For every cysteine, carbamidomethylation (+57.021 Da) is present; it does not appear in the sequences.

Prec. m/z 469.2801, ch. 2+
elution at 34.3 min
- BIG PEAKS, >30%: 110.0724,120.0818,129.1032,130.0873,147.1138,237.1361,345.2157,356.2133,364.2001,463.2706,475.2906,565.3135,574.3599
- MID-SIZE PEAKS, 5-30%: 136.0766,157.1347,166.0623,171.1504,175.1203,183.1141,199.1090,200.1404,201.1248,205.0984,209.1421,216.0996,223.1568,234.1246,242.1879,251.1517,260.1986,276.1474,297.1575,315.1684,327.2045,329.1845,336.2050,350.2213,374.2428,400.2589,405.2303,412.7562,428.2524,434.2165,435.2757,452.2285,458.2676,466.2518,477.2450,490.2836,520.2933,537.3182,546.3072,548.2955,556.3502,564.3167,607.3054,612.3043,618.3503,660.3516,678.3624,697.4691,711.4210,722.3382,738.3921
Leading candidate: (ac)-ALHVTNIK - 99%
PTMs: acetylation on the N-terminus
Calculated monoisotopic mass: 936.5393 Da
Protein match: Insulin-like growth factor-binding protein 1 (IGFBP1, P08833)
Location: 163-170
Order not shown by the fragments: none
Peak identities:
147.11 y1
260.20 y2
374.24 y3
475.29 y4
574.36 y5
711.42 y6
356.21 y6^2
412.76 y7^2
364.20 b3
463.27 b4
564.32 b5
678.36 b6
129.10 y1-H2O
130.09 y1-NH3
242.19 y2-H2O
458.27 y4-NH3
556.35 y5-H2O
546.31 b5-H2O
660.35 b6-H2O
336.21 a3
435.28 a4
183.11 internal-VT-H2O
201.12 internal-VT
209.14 internal-HV-CO
216.10 internal-TN
223.16 internal-LH-CO
237.14 internal-HV
251.15 internal-LH
297.16 internal-VTN-H2O
315.17 internal-VTN
329.18 internal-TNI
350.22 internal-LHV
428.25 internal-VTNI
452.23 internal-HVTN
110.07 immonium H

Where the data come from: The sample is from Homo sapiens. Protease: trypsin. Method used for fragmentation: HCD.